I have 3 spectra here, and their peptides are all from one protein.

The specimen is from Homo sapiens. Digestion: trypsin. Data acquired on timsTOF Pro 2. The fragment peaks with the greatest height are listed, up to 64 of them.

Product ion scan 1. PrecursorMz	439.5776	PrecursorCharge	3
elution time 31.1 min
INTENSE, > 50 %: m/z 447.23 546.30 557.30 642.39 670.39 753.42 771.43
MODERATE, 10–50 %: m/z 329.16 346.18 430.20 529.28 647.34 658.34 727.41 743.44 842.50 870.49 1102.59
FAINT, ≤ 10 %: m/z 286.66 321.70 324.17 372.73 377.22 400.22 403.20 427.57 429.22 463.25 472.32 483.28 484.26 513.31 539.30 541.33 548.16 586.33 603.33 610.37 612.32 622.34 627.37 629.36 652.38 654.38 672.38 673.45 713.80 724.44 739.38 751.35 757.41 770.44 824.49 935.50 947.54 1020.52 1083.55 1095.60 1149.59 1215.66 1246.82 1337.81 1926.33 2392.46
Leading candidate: TLREGITVTGNR (prob. 99%)
Fragment matches: 324.17 y6++; 329.16 y3-NH3+; 346.18 y3+; 377.22 b7-H2O++; 400.22 y8-H2O++; 429.22 y4-H2O+; 430.20 y4-NH3+; 447.23 y4+; 539.30 b5-H2O+; 546.30 y5+; 557.30 b5+; 642.39 a6+; 647.34 y6+; 652.38 b6-H2O+; 670.39 b6+; 743.44 a7+; 753.42 b7-H2O+; 771.43 b7+; 842.50 a8+; 870.49 b8+; 1102.59 y10+; 1215.66 y11+

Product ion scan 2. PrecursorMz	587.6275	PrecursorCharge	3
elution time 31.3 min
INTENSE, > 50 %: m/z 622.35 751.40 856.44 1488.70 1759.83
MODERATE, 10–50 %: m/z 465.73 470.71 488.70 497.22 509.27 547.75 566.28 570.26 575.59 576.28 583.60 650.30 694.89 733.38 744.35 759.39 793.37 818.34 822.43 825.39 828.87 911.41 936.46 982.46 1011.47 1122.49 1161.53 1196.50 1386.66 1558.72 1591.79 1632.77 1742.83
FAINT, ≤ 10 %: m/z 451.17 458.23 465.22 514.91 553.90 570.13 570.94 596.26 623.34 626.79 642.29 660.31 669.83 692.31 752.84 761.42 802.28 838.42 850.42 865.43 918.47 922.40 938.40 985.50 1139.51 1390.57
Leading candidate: KKYEEM(+15.99)NAEISQFK (prob. 90%)
Fragment matches: 497.22 b8-NH3++; 509.27 y4+; 570.26 b9++; 622.35 y5+; 626.79 b10++; 733.38 y6-H2O+; 751.40 y6+; 752.84 y12++; 822.43 y7+; 825.39 b6+; 918.47 y8-H2O+; 922.40 b7-NH3+; 936.46 y8+; 1122.49 b9-NH3+; 1139.51 b9+; 1632.77 y13+

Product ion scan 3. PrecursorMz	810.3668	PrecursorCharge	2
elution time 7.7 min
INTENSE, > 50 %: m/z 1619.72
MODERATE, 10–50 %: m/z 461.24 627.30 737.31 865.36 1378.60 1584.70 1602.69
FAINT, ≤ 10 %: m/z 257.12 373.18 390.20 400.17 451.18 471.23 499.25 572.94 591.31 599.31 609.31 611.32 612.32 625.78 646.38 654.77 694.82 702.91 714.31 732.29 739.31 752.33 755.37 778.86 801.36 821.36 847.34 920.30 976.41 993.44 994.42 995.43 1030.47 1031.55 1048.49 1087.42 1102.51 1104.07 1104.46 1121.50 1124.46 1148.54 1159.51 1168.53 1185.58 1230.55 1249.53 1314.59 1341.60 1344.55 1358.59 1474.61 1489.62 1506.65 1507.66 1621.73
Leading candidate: LQEQQQQM(+15.99)EAQDK (prob. 99%)
Fragment matches: 390.20 y3+; 461.24 y4+; 499.25 b4+; 609.31 b5-H2O+; 627.30 b5+; 737.31 y6+; 755.37 b6+; 801.36 p-H2O++; 865.36 y7+; 976.41 y8-NH3+; 993.44 y8+; 1030.47 b8+; 1104.46 y9-NH3+; 1121.50 y9+; 1159.51 b9+; 1230.55 b10+; 1249.53 y10+; 1314.59 y11-CH4SO+; 1341.60 b11-NH3+; 1358.59 b11+; 1378.60 y11+; 1489.62 y12-NH3+; 1506.65 y12+; 1507.66 y12+ isotope

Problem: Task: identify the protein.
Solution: Guanylate-binding protein 6 (GBP6, Q6ZN66).

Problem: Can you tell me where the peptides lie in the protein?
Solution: TLREGITVTGNR (280-291), LQEQQQQMEAQDK (509-521), KKYEEMNAEISQFK (566-579).

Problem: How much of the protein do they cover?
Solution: The sequence coverage is 39 of 633 residues, equal to 6%.